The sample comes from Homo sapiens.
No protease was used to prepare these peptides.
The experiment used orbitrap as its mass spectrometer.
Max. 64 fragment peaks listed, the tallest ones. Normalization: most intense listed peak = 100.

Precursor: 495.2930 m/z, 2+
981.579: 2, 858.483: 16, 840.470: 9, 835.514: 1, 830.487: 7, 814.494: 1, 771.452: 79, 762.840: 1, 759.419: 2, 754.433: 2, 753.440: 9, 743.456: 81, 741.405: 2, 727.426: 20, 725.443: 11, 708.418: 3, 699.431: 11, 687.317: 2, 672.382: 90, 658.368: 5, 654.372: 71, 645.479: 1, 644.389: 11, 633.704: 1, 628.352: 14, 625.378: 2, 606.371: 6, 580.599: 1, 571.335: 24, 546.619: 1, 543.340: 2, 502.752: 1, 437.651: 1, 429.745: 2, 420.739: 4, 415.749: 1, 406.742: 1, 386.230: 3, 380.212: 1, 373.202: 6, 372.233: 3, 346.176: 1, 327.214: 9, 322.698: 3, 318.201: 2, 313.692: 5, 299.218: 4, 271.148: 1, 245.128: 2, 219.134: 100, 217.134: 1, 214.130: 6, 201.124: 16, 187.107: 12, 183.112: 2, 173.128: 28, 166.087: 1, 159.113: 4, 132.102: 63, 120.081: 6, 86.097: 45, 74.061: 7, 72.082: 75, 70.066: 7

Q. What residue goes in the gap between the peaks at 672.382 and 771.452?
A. Taking the difference yields 99.070, in agreement with valine (V), residue mass 99.068.

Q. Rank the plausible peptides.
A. GRIPFTVSL (firm)

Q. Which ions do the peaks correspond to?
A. 70.07 immonium P | 72.08 immonium V | 74.06 immonium T | 86.10 immonium L/I | 120.08 immonium F | 132.10 y1 | 159.11 int VS-CO | 187.11 int VS | 201.12 y2-H2O | 214.13 b2 | 217.13 int PF-CO | 219.13 y2 | 245.13 int PF | 299.22 a3 | 318.20 y3 | 327.21 b3 | 346.18 int PFT | 386.23 b7(2+) | 420.74 b8-H2O(2+) | 429.75 b8(2+) | 543.34 a5 | 571.34 b5 | 644.39 a6 | 654.37 b6-H2O | 672.38 b6 | 743.46 a7 | 753.44 b7-H2O | 771.45 b7 | 830.49 a8 | 840.47 b8-H2O | 858.48 b8

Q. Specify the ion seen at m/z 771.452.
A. The signal at m/z 771.452 is annotated b7: the first 7 residues (GRIPFTV), charge 1+.